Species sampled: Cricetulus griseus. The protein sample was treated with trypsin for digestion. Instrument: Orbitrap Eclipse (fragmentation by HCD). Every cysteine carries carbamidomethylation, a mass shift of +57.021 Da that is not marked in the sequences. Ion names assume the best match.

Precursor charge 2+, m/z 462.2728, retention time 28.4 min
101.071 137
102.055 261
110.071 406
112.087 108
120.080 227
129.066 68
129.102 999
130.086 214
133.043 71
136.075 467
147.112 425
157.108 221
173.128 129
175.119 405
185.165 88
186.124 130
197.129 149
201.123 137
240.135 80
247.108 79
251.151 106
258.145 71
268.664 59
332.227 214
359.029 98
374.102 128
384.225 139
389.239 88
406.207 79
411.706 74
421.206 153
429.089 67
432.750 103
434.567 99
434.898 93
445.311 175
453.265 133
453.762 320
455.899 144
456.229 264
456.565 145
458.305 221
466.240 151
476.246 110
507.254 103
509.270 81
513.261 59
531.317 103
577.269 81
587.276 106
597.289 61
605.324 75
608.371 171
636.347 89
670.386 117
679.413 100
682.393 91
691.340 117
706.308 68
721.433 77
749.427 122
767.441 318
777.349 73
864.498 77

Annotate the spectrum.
[(175.12, "y1"), (458.31, "y4"), (670.39, "y6"), (767.44, "y7"), (384.23, "y7(2+)"), (466.24, "b4"), (636.35, "b6"), (749.43, "b7"), (157.11, "y1-H2O"), (721.43, "a7"), (453.27, "precursor-H2O(2+)"), (453.76, "precursor-NH3(2+)"), (112.09, "immonium R-NH3")]

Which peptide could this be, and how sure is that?
RPPDAVLR [firm, 99%]
Another precursor seems to contribute: M(ox)KETAEAYLGKK (3+), giving y1 147.11, y3 332.23, y4 445.31, y5 608.37, y6 679.41, b6 706.31, b7 777.35